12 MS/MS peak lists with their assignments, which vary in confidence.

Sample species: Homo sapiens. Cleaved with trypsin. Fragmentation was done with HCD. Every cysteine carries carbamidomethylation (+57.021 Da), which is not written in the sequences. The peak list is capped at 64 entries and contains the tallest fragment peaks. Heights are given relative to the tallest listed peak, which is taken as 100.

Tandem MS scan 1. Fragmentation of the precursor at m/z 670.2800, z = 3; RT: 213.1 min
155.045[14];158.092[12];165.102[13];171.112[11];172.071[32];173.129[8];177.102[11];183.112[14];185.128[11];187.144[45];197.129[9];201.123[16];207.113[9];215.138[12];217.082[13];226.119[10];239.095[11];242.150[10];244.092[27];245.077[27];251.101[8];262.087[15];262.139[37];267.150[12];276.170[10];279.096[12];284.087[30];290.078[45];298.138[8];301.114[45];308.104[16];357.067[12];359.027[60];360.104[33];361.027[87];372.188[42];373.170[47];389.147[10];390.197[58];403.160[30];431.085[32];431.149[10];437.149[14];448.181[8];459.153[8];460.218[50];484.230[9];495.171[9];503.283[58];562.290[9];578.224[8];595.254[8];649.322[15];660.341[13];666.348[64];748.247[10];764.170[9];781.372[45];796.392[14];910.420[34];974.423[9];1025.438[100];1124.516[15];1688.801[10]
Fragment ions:
- y8, 1025.438
- y5, 666.348
- y4, 503.283
- y3, 390.197
- y3-NH3, 373.170
- int(CE), 290.078
- b3, 301.114
- y6, 781.372
- y3-H2O, 372.188
- y2, 262.139
- y7, 910.420
- int(DED), 360.104
- b2, 172.071
- b3-NH3, 284.087
- int(DE), 245.077
- int(NE), 244.092
- int(FC), 308.104
- int(CE-CO), 262.087
- y9, 1124.516
- y5-NH3, 649.322
- b2-NH3, 155.045
- int(FCE), 437.149
- int(DE-CO), 217.082
- int(DY), 279.096
- b4-NH3, 431.149
- int(IQ), 242.150
- int(CEV), 389.147
- b4, 448.181
- b5-NH3, 578.224
- b5, 595.254
- int(DY-CO), 251.101
Peptide: GNEFFCEVDEDYIQDK picked at isotope +1
Probability correct: 90%

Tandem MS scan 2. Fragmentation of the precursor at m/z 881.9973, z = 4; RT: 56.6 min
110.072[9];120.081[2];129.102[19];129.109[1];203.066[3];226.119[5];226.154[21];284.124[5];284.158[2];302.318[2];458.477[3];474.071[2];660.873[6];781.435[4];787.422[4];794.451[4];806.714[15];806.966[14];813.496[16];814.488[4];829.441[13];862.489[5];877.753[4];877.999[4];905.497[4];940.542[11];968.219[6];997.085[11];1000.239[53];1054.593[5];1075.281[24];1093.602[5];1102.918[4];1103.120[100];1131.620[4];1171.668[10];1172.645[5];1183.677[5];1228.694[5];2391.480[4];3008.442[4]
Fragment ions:
- y22^2, 1103.120
- y29^3, 1000.239
- y31^3, 1075.281
- int(PK), 226.154
- y8, 813.496
- y31^4, 806.714
- y31^4+i, 806.966
- y19^2, 940.542
- y20^2, 997.085
- y23^2, 1171.668
- Imm-H, 110.072
- b12^2, 660.873
- b3-H2O, 284.124
- b11, 1183.677
- y21^2, 1054.593
- y17^2, 862.489
- precursor-NH3^4, 877.753
- b9-H2O, 905.497
- y23^3, 781.435
- precursor-NH3^4+i, 877.999
- b2, 203.066
- Imm-F, 120.081
Peptide: DSVPKPSVLFLHPDLGVGGAERLVLDAALALQAR
Probability correct: 90%

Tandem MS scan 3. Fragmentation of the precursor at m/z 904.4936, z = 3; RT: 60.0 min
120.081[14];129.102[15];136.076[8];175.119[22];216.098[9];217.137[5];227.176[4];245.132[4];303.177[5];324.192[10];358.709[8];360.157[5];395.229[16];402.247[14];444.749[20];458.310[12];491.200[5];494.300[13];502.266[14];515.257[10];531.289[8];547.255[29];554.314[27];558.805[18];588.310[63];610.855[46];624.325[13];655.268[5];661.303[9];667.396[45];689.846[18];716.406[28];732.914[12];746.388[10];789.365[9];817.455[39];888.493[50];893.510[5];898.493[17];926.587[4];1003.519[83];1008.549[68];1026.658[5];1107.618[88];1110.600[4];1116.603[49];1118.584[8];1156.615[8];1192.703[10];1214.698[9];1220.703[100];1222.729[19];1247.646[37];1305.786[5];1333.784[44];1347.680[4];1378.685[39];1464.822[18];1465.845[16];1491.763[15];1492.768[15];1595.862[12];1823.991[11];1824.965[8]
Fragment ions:
- b12, 1220.703
- b11, 1107.618
- y9, 1003.519
- b10, 1008.549
- y5, 588.310
- y8, 888.493
- y10, 1116.603
- b12^2, 610.855
- b13^2, 667.396
- b13, 1333.784
- y12, 1378.685
- y7, 817.455
- y11, 1247.646
- y6, 716.406
- b11^2, 554.314
- y1, 175.119
- y8^2, 444.749
- b14, 1464.822
- y10^2, 558.805
- y12^2, 689.846
- precursor-H2O^3, 898.493
- b4, 395.229
- y13+i, 1492.768
- y13, 1491.763
- y9^2, 502.266
- y3, 402.247
- y11^2, 624.325
- b5, 494.300
- b15, 1595.862
- b14^2, 732.914
- b17, 1823.991
- y13^2, 746.388
- b3, 324.192
- a12, 1192.703
- y4, 531.289
- y6^2, 358.709
- int(IM-CO), 217.137
- a13, 1305.786
- y2, 303.177
- int(MLD), 360.157
- int(MMLD), 491.200
- int(II), 227.176
- int(IM), 245.132
Peptide: (-17.03)-QVIAVARTADVIIMMLDATKGEVQR
Probability correct: 99%

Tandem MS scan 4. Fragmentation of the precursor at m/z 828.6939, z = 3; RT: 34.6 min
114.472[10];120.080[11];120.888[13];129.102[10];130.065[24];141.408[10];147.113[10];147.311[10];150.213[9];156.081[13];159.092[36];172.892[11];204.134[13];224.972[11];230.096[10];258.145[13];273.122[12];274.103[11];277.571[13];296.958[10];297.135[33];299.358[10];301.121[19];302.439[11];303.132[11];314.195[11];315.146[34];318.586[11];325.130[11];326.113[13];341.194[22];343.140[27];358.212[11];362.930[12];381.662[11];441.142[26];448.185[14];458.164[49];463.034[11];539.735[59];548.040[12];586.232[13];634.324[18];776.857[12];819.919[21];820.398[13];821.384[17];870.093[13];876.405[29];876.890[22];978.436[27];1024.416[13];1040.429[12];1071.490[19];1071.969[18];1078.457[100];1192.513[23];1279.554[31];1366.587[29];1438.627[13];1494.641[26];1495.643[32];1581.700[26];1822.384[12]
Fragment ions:
- y9, 1078.457
- y9^2, 539.735
- b3, 458.164
- Imm-W, 159.092
- a2, 315.146
- y14+i, 1495.643
- y11, 1279.554
- y12, 1366.587
- y19^2, 978.436
- b2, 343.140
- y14, 1494.641
- b3-NH3, 441.142
- y10, 1192.513
- y3, 341.194
- y7, 821.384
- b5, 586.232
- int(GLS), 258.145
- b2-NH3, 326.113
- y2, 204.134
- b2-H2O, 325.130
- Imm-F, 120.080
- int(SGAS), 303.132
- y1-H2O, 129.102
- y1, 147.113
Peptide: (+42.01)-NWDAGFGLSGASSNPCSETYHGK
Probability correct: 99%

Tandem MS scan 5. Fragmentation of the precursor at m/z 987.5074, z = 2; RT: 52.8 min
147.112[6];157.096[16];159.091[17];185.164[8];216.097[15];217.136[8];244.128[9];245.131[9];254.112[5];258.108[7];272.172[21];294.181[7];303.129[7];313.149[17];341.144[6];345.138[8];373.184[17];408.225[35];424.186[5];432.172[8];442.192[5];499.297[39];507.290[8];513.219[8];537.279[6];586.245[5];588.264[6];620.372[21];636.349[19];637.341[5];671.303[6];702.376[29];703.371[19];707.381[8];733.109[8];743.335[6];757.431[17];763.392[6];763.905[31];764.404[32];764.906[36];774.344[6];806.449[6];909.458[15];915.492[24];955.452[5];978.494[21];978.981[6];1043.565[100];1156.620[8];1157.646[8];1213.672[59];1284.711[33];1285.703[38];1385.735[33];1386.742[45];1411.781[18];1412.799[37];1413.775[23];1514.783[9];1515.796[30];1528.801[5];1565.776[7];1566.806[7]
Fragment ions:
- y10, 1043.565
- y12, 1213.672
- y14+i, 1386.742
- y3, 408.225
- y14, 1385.735
- y13, 1284.711
- y15+i, 1515.796
- y8, 915.492
- y5, 620.372
- precursor-NH3^2, 978.494
- y6, 757.431
- b4-H2O, 313.149
- b2, 157.096
- int(SQ), 216.097
- y15, 1514.783
- b3, 244.128
- y4, 507.290
- int(SQE), 345.138
- int(SSQE), 432.172
- y2, 294.181
- int(QE), 258.108
- int(SSQ), 303.129
- b17, 1565.776
- b6, 588.264
- b7-H2O, 671.303
- b8-NH3, 743.335
- y1, 147.112
- b5-NH3, 442.192
Peptide: GVSSQETAGIGASAHLVNFK picked at isotope +1
Probability correct: 90%

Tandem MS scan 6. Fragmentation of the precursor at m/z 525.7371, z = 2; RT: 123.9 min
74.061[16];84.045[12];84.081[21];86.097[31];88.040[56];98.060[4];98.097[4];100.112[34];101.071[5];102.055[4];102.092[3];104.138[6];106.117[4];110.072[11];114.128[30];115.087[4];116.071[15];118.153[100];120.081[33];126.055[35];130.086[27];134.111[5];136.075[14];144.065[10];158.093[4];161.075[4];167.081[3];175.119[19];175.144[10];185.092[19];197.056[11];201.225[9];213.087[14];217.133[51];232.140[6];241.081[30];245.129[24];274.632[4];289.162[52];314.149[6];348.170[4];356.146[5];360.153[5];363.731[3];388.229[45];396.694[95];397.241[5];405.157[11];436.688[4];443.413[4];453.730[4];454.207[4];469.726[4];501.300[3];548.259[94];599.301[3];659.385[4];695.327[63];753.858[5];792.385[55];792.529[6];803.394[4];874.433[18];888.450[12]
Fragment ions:
- y7^2, 396.694
- y5, 548.259
- y6, 695.327
- Imm-D, 88.040
- y7, 792.385
- y3, 289.162
- int(PF-CO), 217.133
- y4, 388.229
- Imm-F, 120.081
- b2-H2O, 241.081
- int(PF), 245.129
- int(DP-CO), 185.092
- y1, 175.119
- Imm-T, 74.061
- a1, 116.071
- int(DP), 213.087
- int(PFC), 405.157
- b1, 144.065
- y2, 232.140
- b3, 356.146
- int(DPF), 360.153
- y1-NH3, 158.093
- y5^2, 274.632
- y8^2, 454.207
- y6^2, 348.170
Peptide: (+42.01)-TDPFCVGGR
Probability correct: 99%

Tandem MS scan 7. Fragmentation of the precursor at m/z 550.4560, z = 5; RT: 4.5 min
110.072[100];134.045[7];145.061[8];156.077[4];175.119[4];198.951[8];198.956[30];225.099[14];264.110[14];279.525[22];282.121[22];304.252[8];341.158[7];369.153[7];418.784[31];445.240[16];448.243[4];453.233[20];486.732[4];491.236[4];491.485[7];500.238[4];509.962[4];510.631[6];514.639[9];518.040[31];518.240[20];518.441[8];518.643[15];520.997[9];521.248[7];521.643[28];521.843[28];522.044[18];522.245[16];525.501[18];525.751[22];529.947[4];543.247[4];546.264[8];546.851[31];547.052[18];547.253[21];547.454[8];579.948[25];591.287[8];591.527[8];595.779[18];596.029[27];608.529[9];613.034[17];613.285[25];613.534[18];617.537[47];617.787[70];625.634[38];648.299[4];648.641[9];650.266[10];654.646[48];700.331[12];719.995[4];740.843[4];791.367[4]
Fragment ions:
- Imm-H, 110.072
- y19^3, 654.646
- y18^3, 625.634
- precursor-H2O^5, 546.851
- y25^5+i, 521.843
- y25^5, 521.643
- y17^3, 579.948
- b3, 282.121
- precursor-NH3^5+i, 547.253
- y9^2, 453.233
- precursor-NH3^5, 547.052
- y25^5+2i, 522.044
- y25^5+3i, 522.245
- b3-H2O, 264.110
- y20^3, 700.331
- b7, 650.266
- y6, 591.287
- b2, 145.061
- y16^3, 546.264
- precursor-NH3^5+2i, 547.454
- b4, 369.153
- a4, 341.158
- y1, 175.119
- b21^3, 719.995
Peptide: SGHSGSHHSHTTSQGRSDASRGQSGSR
Probability correct: 90%

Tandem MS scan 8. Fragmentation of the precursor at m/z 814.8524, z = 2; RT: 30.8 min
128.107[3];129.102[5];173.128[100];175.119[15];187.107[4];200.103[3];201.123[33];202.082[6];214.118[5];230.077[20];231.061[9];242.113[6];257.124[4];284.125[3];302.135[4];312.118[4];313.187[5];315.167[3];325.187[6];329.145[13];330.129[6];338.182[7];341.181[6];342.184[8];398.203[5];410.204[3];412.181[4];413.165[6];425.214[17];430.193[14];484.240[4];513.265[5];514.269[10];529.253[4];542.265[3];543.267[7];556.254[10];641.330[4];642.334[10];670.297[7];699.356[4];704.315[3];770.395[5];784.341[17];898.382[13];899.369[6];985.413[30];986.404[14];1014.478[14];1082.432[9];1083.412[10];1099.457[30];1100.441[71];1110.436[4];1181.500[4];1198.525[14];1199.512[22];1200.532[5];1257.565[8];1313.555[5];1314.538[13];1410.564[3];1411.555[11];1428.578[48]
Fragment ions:
- a2, 173.128
- y9, 1100.441
- y12, 1428.578
- b2, 201.123
- y8, 985.413
- y10, 1199.512
- int(ND), 230.077
- y6, 784.341
- y3, 425.214
- y1, 175.119
- b4, 430.193
- int(VND), 329.145
- y11, 1314.538
- y7, 898.382
- y12-NH3, 1411.555
- y4, 556.254
- y9-NH3, 1083.412
- y9-H2O, 1082.432
- y5, 670.297
- y2, 338.182
- int(SN), 202.082
- b4-NH3, 413.165
- int(DVN(+0.98)), 330.129
- int(VN), 214.118
- b4-H2O, 412.181
- y10-H2O, 1181.500
- int(VN(+0.98)S), 302.135
- y12-H2O, 1410.564
- b3, 315.167
- int(VN(+0.98)S-H2O), 284.125
Peptide: TVNDVN(+0.98)SNNNMSYR
Probability correct: 65%
Other candidates: TVNDVNSN(+0.98)NNMSYR - 30%

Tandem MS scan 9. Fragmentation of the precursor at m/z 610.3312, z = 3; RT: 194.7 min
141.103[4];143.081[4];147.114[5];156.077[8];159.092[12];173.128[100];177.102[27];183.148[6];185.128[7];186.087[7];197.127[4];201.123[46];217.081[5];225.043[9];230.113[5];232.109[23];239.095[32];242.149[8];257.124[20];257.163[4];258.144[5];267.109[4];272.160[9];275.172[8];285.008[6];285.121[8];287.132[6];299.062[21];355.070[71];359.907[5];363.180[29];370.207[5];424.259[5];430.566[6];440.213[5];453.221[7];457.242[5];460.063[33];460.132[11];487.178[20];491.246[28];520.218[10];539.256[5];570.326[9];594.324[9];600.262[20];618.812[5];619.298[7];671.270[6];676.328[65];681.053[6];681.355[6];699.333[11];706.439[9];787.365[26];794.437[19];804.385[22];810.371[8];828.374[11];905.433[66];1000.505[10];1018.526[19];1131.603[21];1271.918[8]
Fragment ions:
- a2, 173.128
- y8, 905.433
- y6, 676.328
- b2, 201.123
- y4, 491.246
- y7-NH3, 787.365
- y7, 804.385
- y10, 1131.603
- int(AAN), 257.124
- b8-NH3, 794.437
- y9, 1018.526
- y9-H2O, 1000.505
- b6, 570.326
- b3, 272.160
- y2, 275.172
- int(LQ), 242.149
- int(AN), 186.087
- int(LA), 185.128
- y8^2, 453.221
- b7-NH3, 681.355
- int(LAAN), 370.207
- b5, 457.242
- y2-NH3, 258.144
- b5-NH3, 440.213
- y1, 147.114
- int(SE), 217.081
- int(TQ), 230.113
- y2-H2O, 257.163
- int(AA), 143.081
Peptide: SLAANLQLLTQGQSEQK
Probability correct: 99%

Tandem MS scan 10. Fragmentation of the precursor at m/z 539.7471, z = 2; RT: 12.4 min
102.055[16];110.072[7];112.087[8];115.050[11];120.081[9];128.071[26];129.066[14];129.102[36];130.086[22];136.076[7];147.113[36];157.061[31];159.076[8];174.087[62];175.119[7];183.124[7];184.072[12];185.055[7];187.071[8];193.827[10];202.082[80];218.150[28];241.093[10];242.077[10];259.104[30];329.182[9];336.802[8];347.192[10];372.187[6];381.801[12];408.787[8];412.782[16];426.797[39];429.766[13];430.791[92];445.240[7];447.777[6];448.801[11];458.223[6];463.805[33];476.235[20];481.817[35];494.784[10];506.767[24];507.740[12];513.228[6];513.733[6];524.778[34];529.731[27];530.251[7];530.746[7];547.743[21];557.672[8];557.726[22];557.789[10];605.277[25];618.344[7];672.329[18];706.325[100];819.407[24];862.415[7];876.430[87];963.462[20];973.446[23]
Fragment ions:
- y6, 706.325
- y8, 876.430
- b2, 202.082
- a2, 174.087
- y1-H2O, 129.102
- y1, 147.113
- b3, 259.104
- y2, 218.150
- y5, 605.277
- y7, 819.407
- y1-NH3, 130.086
- y9, 963.462
- y4, 476.235
- Imm-E, 102.055
- b2-H2O, 184.072
- b3-H2O, 241.093
- b3-NH3, 242.077
- y3, 347.192
- y3-H2O, 329.182
- b2-NH3, 185.055
- precursor-H2O^2, 530.251
- precursor-NH3^2, 530.746
- y4-H2O, 458.223
- b4, 372.187
Peptide: NSGLTEEEAK picked at isotope +1
Probability correct: 90%

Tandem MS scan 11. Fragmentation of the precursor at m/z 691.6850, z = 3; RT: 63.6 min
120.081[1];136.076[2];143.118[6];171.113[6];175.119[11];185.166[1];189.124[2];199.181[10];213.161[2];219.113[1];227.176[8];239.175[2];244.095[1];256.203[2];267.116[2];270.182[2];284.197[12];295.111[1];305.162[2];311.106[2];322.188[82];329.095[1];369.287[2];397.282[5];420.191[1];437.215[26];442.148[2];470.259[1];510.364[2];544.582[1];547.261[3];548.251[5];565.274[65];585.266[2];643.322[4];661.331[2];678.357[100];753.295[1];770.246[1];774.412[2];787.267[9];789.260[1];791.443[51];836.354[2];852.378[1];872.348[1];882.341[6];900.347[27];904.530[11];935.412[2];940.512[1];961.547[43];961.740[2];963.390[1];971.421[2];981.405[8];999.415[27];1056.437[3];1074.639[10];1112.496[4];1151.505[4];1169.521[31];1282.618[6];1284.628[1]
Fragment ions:
- y5, 678.357
- y2, 322.188
- y4, 565.274
- y6, 791.443
- y8, 961.547
- b10, 1169.521
- b8, 999.415
- b7, 900.347
- y3, 437.215
- int(LGI), 284.197
- y1, 175.119
- y7, 904.530
- y9, 1074.639
- int(IL-CO), 199.181
- b6, 787.267
- b8-H2O, 981.405
- int(IL), 227.176
- int(LG-CO), 143.118
- b11, 1282.618
- int(LG), 171.113
- b7-H2O, 882.341
- y4-NH3, 548.251
- int(LGIL), 397.282
- b10-H2O, 1151.505
- b9, 1112.496
- y4-H2O, 547.261
- a2, 267.116
- y6-NH3, 774.412
- Imm-Y, 136.076
- b7-CH4SO, 836.354
- b3, 442.148
- int(LV), 213.161
- int(VLG), 270.182
- y5-NH3, 661.331
- a8, 971.421
- y2-NH3, 305.162
- int(LV-CO), 185.166
- int(LLQD), 470.259
- Imm-F, 120.081
- int(QD), 244.095
- a7, 872.348
- y3^2, 219.113
- b2, 295.111
- y3-NH3, 420.191
Peptide: YMM(+15.99)SEELVLGILLQDFR
Probability correct: 55%
Other candidates: YM(+15.99)MSEELVLGILLQDFR - 40%

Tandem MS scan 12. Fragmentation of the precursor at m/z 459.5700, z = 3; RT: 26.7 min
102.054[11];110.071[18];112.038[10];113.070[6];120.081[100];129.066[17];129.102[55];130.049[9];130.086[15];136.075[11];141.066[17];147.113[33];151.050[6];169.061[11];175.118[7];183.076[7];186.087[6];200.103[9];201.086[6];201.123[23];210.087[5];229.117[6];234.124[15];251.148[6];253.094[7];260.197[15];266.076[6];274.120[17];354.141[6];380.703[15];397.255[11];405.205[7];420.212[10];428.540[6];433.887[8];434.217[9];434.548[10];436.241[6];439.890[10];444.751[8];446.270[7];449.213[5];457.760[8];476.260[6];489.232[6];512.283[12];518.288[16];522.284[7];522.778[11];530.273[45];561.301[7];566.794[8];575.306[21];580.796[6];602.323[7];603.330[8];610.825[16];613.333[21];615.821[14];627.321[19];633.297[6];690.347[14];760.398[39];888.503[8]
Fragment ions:
- Imm-F, 120.081
- y1-H2O, 129.102
- y6, 760.398
- y1, 147.113
- y9^2, 575.306
- y5, 613.333
- Imm-H, 110.071
- a1, 129.066
- y10^2, 610.825
- y8^2, 518.288
- y6^2, 380.703
- y2, 260.197
- y1-NH3, 130.086
- y4, 512.283
- y3, 397.255
- a2, 200.103
- y7, 888.503
- y7^2, 444.751
- y9-NH3^2, 566.794
- int(DH), 253.094
- int(AN), 186.087
- y7-NH3^2, 436.241
- int(TDH), 354.141
- b2-H2O, 210.087
Peptide: (+42.01)-NANFKFTDHLK
Probability correct: 99%